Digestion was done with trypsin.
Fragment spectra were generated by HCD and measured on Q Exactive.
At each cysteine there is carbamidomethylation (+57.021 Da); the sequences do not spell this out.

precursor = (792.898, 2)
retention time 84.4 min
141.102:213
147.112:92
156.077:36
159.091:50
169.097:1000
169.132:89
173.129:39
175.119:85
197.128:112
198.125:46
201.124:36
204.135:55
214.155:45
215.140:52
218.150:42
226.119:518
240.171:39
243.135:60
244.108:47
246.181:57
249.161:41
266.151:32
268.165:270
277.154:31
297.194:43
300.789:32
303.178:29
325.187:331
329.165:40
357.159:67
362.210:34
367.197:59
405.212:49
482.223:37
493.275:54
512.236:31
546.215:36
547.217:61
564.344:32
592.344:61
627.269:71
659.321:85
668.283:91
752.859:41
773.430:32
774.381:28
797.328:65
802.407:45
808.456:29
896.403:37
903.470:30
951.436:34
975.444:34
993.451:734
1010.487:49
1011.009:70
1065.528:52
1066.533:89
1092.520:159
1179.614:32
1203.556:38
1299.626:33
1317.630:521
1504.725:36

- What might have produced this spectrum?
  {"PAVPQVPVEGEDYGK": "99%"}

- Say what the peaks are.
  y1 = 147.112, y2 = 204.135, y3 = 367.197, y4 = 482.223, y6 = 668.283, y7 = 797.328, y8 = 896.403, y9 = 993.451, y10 = 1092.520, y12 = 1317.630, y12^2+ = 659.321, b2 = 169.097, b3 = 268.165, b5 = 493.275, b6 = 592.344, y9-H2O = 975.444, y11-NH3 = 1203.556, y12-H2O = 1299.626, a2 = 141.102, a3 = 240.171, int(VP-CO) = 169.132, int(VP) = 197.128, int(PQ-CO) = 198.125, int(PQ) = 226.119, int(VPQ) = 325.187, int(PVEGE) = 512.236

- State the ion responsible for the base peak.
  The peak at m/z 169.097 is the ion b2, which here means the first 2 residues (PA), charge 1+.

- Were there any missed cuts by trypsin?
  Missed sites: 0.

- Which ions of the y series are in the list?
  y1, y2, y3, y4, y6, y7, y8, y9, y10 and y12.